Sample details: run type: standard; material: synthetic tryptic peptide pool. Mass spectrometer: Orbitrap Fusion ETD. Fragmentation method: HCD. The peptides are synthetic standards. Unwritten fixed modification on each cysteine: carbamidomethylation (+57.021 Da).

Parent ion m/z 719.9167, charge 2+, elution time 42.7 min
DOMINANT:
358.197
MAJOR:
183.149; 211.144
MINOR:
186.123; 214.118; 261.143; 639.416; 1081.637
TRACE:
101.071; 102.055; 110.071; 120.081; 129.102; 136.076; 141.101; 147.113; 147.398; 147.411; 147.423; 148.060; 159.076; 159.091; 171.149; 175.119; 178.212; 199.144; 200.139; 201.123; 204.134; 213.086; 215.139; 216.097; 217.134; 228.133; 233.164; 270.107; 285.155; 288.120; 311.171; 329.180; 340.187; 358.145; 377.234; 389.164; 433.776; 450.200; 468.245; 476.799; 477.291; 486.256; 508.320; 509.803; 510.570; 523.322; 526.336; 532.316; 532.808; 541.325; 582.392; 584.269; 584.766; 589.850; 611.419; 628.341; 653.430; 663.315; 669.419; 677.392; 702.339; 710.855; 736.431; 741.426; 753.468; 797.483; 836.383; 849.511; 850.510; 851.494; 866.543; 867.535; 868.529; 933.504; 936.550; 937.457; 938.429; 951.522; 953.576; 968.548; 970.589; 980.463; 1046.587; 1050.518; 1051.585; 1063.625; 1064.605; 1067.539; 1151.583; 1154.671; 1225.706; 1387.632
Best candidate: NVAKLLNISQPLE [0.99]
Elemental formula: C64H111N17O20
Share of listed intensity explained: 74%
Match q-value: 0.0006
Measured neutral mass: 1437.819 Da
Peptide ends: one end was not made by the enzyme
Order not fixed by the main ion series: N1-V2, K4-L5
Ion assignments:
  148.060 y1
  261.143 y2
  358.197 y3
  486.256 y4
  1154.671 y10
  1225.706 y11
  214.118 b2
  285.155 b3
  526.336 b5
  639.416 b6
  753.468 b7
  377.234 b7 2+
  866.543 b8
  433.776 b8 2+
  953.576 b9
  477.291 b9 2+
  1081.637 b10
  541.325 b10 2+
  589.850 b11 2+
  340.187 y3-H2O
  468.245 y4-H2O
  508.320 b5-H2O
  736.431 b7-NH3
  849.511 b8-NH3
  936.550 b9-NH3
  1063.625 b10-H2O
  1064.605 b10-NH3
  532.316 b10-H2O 2+
  532.808 b10-NH3 2+
  186.123 a2
  611.419 a6
  183.149 int. PL-CO
  200.139 int. AK
  201.123 int. IS
  211.144 int. PL
  216.097 int. SQ
  228.133 int. LN
  311.171 int. ISQ-H2O
  329.180 int. ISQ
  101.071 imm. Q
  102.055 imm. E
  867.535 b8 isotope